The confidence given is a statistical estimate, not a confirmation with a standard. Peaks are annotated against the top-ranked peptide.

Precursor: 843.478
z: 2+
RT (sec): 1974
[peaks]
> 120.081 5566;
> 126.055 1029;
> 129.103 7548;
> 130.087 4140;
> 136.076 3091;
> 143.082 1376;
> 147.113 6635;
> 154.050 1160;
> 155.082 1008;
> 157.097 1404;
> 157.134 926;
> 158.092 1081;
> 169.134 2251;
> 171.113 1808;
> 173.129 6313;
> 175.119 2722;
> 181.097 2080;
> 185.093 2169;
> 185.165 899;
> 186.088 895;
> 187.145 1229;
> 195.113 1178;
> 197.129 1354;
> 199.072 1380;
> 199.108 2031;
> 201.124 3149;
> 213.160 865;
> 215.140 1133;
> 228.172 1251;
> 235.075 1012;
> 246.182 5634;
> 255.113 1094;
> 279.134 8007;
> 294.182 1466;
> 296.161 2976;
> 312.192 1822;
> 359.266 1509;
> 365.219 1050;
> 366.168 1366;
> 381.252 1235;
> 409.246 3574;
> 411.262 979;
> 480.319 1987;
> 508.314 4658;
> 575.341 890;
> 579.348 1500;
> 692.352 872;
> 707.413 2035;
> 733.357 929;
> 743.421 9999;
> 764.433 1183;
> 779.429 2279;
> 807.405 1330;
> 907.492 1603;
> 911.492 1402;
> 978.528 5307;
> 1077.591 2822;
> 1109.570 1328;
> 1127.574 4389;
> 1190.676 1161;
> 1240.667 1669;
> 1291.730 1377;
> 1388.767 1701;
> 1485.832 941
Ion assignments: 147.113 = y1, 246.182 = y2, 359.266 = y3, 575.341 = y5, 779.429 = y7, 907.492 = y8, 978.528 = y9, 1077.591 = y10, 1190.676 = y11, 1291.730 = y12, 1485.832 = y14, 743.421 = y14++, 201.124 = b2, 129.103 = y1-H2O, 130.087 = y1-NH3, 228.172 = y2-H2O, 173.129 = a2, 158.092 = internal QG-CO, 169.134 = internal VP-CO, 171.113 = internal VA, 181.097 = internal PT-H2O, 185.165 = internal LV-CO, 186.088 = internal QG, 187.145 = internal TL-CO, 195.113 = internal PP, 197.129 = internal VP, 199.108 = internal PT, 213.160 = internal LV, 215.140 = internal TL, 294.182 = internal VPP, 296.161 = internal PPT, 312.192 = internal PTL, 409.246 = internal PPTL, 411.262 = internal PTLV, 508.314 = internal PPTLV, 579.348 = internal PPTLVA, 120.081 = immonium F
Assignment: TVPPTLVAQGFSEIVK 0.99
Molecular formula: C78H128N18O23; Intensity explained: 68%; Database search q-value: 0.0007; Source protein: Putative periplasmic serine endoprotease DegP-like (htrA, A0A0K2GGK4); Position in protein: 35-50; Taxon: Nitrospira moscoviensis; Measured neutral mass: 1684.941 Da; Specificity: one end was not made by the enzyme; Order not fixed by the main ion series: T1-V2, G10-F11, S12-E13

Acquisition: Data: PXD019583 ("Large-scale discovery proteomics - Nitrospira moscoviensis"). The sample analysed here came from Nitrospira moscoviensis. The sample: strain: M-1; genome: NZ_CP011801.1; material: cells; medium: NOB mineral salts medium with nitrite; setting: membrane bioreactor, steady state; extract: membrane protein fraction (DDM solubilised). The enzyme used for digestion was trypsin. Source instrument: Q Exactive.